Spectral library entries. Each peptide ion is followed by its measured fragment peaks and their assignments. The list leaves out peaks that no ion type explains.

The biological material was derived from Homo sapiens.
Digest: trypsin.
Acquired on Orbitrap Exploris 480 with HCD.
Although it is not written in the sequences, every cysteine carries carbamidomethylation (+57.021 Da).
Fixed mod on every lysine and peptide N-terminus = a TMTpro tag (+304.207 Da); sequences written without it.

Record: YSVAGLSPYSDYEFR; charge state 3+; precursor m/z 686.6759
120.081 18 imm. F
136.076 38 imm. Y
157.097 15 SP-CO internal
175.119 30 y1
185.092 18 SP internal
201.123 11 LS internal
305.214 13 intact tag
322.187 33 y2
468.278 25 b1
537.299 15 b2-H2O
555.310 46 b2
614.293 45 y4
626.384 15 a3
636.368 10 b3-H2O
654.378 60 b3
725.416 34 b4
729.320 12 y5
782.437 100 b5
816.352 45 y6
979.416 37 y7
1076.469 56 y8
1163.500 16 y9
Conf.: very strong, 99%

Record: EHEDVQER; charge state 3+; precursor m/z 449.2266
110.071 100 imm. H
112.087 5 imm. R-NH3
158.092 8 y1-NH3
175.119 23 y1
245.077 3 ED internal
249.098 3 HE-H2O internal
258.109 3 QE internal
267.109 4 HE internal
286.162 14 b2 2+
287.135 3 y2-NH3
304.162 4 y2
305.215 5 intact tag
350.683 4 b3 2+
399.191 2 b4-H2O 2+
406.262 13 a1
408.197 16 b4 2+
415.194 5 y3-NH3
432.221 8 y3
434.257 58 b1
456.712 5 y7 2+
531.289 22 y4
543.321 4 a2
571.316 8 b2
646.316 21 y5
757.348 4 y6-H2O
775.358 20 y6
912.417 4 y7
Conf.: very strong, 99%

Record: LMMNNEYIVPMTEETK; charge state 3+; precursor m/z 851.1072
136.076 100 imm. Y
201.105 25 PM-CO internal
229.093 7 NN internal
229.101 17 PM internal
231.097 7 TE internal
244.093 12 NE internal
305.214 13 intact tag
330.148 10 PMT internal
358.135 7 NNE internal
390.304 6 a1
418.298 35 b1
451.320 41 y1
549.339 58 b2
552.367 38 y2
570.300 8 y7 2+
680.379 43 b3
794.422 46 b4
810.452 15 y4
908.465 24 b5
911.500 25 y5
1009.512 8 a6
1037.507 77 b6
1042.541 7 y6
1139.594 46 y7
1172.575 10 a7
1200.571 38 b7
1313.655 10 b8
Conf.: very strong, 99%

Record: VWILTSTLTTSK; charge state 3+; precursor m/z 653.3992
159.092 6 imm. W
187.144 9 LT-CO internal
197.128 8 LT-H2O internal
215.139 13 LT internal
305.215 16 intact tag
404.283 30 b1
451.320 54 y1
538.352 40 y2
562.366 4 a2
590.362 57 b2
639.399 25 y3
675.451 7 a3
703.446 100 b3
740.447 26 y4
816.530 35 b4
917.579 9 b5
986.599 8 b6-H2O
1087.649 7 b7-H2O
Conf.: very strong, 99%